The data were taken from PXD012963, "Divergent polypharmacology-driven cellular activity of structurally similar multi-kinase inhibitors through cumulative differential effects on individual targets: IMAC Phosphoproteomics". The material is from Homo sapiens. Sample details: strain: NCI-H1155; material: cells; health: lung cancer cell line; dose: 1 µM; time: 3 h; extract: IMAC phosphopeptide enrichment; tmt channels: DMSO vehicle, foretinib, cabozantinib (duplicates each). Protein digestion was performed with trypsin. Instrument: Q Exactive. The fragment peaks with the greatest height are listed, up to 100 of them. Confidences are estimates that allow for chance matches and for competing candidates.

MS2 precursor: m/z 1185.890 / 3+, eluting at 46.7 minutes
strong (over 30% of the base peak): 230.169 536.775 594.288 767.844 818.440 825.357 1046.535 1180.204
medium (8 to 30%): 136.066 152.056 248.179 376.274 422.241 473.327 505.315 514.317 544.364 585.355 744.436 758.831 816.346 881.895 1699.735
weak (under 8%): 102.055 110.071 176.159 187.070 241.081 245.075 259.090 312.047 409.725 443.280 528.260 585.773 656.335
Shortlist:
* [+229.1629]-RRWDNDDMTDDIPESSLFSPMPSEEK[+229.1629], highly likely
Modifications: a TMT 6/10/11-plex tag on the N-terminus and a TMT 6/10/11-plex tag on K26 | Calculated monoisotopic mass: 3554.6699 Da | Backbone bonds with an ion: 10 of 25 | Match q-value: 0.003 | Protein's organism: Homo sapiens | Precursor neutral mass: 3554.648 Da
Matched peaks: 102.055: imm(E), 230.169: cleaved tag, 241.081: int. EE-H2O, 259.090: int. EE, 376.274: y1, 409.725: y5++, 422.241: b4++, 505.315: y2, 528.260: b6-NH3++, 536.775: b6++, 585.773: b7-NH3++, 594.288: b7++, 767.844: b10++, 816.346: b11-H2O++, 818.440: y5, 825.357: b11++, 881.895: b12++, 1046.535: y7